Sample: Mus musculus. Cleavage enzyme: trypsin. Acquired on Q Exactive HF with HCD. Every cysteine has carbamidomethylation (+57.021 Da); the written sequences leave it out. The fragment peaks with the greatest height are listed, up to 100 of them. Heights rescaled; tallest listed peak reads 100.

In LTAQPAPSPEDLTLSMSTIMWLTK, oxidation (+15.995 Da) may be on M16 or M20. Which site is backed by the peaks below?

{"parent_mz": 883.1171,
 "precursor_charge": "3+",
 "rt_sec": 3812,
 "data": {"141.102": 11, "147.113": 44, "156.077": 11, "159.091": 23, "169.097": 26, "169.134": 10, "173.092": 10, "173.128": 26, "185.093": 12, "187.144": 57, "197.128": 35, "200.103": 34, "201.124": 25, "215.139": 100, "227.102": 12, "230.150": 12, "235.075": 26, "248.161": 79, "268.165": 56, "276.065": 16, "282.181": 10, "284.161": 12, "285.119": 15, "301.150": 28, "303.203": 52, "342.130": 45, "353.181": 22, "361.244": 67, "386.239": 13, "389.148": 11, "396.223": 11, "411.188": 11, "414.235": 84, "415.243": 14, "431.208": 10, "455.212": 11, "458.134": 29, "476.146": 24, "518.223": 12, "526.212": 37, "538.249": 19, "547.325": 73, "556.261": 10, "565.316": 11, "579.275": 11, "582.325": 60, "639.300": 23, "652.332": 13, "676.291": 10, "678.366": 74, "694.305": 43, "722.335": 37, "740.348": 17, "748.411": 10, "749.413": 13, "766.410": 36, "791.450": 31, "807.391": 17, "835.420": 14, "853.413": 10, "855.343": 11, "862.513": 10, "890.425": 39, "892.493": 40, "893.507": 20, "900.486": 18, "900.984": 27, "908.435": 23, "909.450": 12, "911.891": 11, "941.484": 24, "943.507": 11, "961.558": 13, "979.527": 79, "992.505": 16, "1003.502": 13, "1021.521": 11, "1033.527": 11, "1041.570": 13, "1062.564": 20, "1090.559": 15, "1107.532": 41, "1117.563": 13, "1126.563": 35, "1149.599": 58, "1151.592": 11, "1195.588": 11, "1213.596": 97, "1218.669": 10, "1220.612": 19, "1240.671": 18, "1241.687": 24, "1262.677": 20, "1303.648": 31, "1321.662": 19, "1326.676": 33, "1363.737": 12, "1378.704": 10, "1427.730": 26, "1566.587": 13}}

On the basis of y5 at 678.366, y7 at 892.493 and y8 at 979.527, the site that fits is M16, not M20. The peptide is LTAQPAPSPEDLTLSM[Oxidation]STIMWLTK; the site is M16.

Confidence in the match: 0.99
Assignments:
141.102,int PA-28
147.113,y1
159.091,immonium W
169.097,int PA
173.092,int TA
173.128,int LS-28
185.093,int PS
187.144,a2
197.128,b2-18
200.103,int AQ
201.124,int LS
215.139,b2
227.102,int PE
230.150,y2-18
235.075,int SM[Oxidation]
248.161,y2
268.165,b3-18
301.150,int TAQ
342.130,int PED
353.181,int PAPS
361.244,y3
386.239,a4
411.188,int PSPE
414.235,b4
431.208,int IMW
455.212,int PEDL
526.212,int PSPED
547.325,y4
556.261,int PEDLT
579.275,int PAPSPE
582.325,b6
639.300,int PSPEDL
678.366,y5
766.410,b8
791.450,y6
892.493,y7
979.527,y8
992.505,b10
1062.564,y9-64
1107.532,b11
1117.563,y20(2+)
1126.563,y9
1149.599,y10-64
1195.588,y10-18
1213.596,y10
1220.612,b12
1262.677,y11-64
1303.648,b13-18
1321.662,b13
1326.676,y11
1363.737,y12-64
1427.730,y12